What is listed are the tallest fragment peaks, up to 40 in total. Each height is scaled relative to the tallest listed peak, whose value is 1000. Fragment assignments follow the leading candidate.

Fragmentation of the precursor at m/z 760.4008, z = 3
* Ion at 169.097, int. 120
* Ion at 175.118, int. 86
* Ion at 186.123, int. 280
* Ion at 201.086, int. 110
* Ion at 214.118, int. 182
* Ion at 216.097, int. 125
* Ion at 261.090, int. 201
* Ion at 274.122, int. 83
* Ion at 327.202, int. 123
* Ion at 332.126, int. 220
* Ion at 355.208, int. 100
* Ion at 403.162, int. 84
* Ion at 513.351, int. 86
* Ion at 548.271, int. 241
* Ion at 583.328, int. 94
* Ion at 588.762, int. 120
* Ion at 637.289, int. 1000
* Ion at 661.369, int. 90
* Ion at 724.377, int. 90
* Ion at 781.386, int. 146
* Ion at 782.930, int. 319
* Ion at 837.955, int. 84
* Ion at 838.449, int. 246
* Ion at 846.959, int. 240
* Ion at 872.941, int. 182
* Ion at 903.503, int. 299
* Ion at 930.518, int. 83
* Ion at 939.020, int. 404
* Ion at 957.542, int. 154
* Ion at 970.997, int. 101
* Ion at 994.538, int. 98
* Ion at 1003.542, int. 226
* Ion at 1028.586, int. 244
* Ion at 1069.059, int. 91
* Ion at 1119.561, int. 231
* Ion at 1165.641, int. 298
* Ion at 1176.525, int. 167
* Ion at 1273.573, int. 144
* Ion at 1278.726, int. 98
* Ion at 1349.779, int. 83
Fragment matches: 201.09: int EA; 216.10: int QS; 261.09: int ME; 274.12: b3+; 332.13: int AME; 403.16: b4+; 513.35: y4+; 583.33: y10++; 782.93: y14++; 837.96: y15-H2O++; 838.45: y15-NH3++; 846.96: y15++; 903.50: y16++; 930.52: y17-NH3++; 939.02: y17++; 957.54: y8+; 994.54: y18-H2O++; 1003.54: y18++; 1028.59: y9+; 1069.06: y19++; 1165.64: y10+; 1278.73: y11+
Sequence: AAMEALQSQALHATSQQPLRK
Confidence in the match: 99%
Modifications: none
Chemical formula: C96H163N31O31S
Share of listed intensity explained: 53%
Backbone bonds with an ion: 11 of 20
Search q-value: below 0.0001
From protein: Septin-8 (Septin8, Q8CHH9)
Position in protein: 403-423

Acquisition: The origin of the sample is Mus musculus. The sample: genotype: wild type. Protease: trypsin. How were the spectra acquired? On Q Exactive Plus, using HCD.